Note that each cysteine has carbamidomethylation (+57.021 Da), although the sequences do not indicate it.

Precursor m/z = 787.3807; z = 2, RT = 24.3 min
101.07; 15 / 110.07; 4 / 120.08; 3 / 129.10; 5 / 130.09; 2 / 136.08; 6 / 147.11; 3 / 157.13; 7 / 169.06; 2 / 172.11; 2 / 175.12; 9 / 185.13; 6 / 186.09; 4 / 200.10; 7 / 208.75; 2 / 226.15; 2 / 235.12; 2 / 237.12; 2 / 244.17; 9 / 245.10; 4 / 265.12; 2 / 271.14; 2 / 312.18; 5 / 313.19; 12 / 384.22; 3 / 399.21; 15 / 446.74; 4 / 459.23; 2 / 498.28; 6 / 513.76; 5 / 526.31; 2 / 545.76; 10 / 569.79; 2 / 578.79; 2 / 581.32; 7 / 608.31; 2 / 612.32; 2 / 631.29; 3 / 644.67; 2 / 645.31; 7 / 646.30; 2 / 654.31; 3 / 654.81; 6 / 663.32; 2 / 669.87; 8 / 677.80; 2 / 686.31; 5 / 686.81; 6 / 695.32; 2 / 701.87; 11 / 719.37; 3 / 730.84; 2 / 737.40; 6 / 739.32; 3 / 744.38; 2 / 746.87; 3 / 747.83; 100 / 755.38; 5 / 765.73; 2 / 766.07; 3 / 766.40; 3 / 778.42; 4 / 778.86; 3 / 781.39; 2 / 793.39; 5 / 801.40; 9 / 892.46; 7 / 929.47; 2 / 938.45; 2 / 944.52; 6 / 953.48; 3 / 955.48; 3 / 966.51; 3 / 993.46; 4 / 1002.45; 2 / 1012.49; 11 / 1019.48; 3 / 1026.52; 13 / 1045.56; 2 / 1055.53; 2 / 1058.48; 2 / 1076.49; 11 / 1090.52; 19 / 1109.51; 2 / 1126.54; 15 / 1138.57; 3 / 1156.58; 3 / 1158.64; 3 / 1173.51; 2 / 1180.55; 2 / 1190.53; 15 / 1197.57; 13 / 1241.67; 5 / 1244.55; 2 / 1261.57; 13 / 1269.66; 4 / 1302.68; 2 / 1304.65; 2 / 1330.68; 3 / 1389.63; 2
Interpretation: LAQANGW(diox)GVM(ox)VSHR
Match confidence: 90%
Elemental formula: C66H104N22O21S
Calculated monoisotopic mass: 1572.7467 Da
Precursor mass error: +0.1 ppm
Explained intensity: 40%
Cleavages seen: 12 of 13
Source protein: Alpha-enolase (ENO1, P06733)
Taxon: Homo sapiens
Neutral mass: 1572.747 Da
Annotated peaks: 101.07 imm(Q); 110.07 imm(H); 157.13 a2+; 175.12 y1+; 185.13 b2+; 271.14 AQA internal; 312.18 y2+; 313.19 b3+; 384.22 b4+; 399.21 y3+; 498.28 y4+; 581.32 y5-CH4SO+; 631.29 y11++; 645.31 y5+; 663.32 y12-CH4SO++; 686.31 y12-H2O++; 686.81 y12-NH3++; 695.32 y12++; 730.84 y13++; 737.40 y7-CH4SO+; 744.38 y6+; 755.38 parent-CH4SO++; 778.86 parent-NH3++; 801.40 y7+; 955.48 y8-CH4SO+; 1002.45 y8-NH3+; 1012.49 y9-CH4SO+; 1019.48 y8+; 1058.48 b10-H2O+; 1076.49 b10+; 1126.54 y10-CH4SO+; 1173.51 y10-NH3+; 1190.53 y10+; 1197.57 y11-CH4SO+; 1261.57 y11+; 1389.63 y12+

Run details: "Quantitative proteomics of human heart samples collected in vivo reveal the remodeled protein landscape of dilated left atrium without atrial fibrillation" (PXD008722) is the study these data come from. Sample: Homo sapiens. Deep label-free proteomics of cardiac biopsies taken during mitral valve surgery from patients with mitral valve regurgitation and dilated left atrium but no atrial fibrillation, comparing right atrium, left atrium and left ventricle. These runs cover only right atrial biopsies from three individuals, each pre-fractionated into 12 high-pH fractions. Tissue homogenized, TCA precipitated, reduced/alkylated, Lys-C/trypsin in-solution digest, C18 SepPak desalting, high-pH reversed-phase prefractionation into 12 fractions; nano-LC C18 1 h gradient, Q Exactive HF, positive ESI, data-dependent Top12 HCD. Sample conditions: material: right atrium biopsy; clinical group: mitral valve regurgitation; fraction: 6. Digestion was done with trypsin. How were the ions fragmented? By HCD.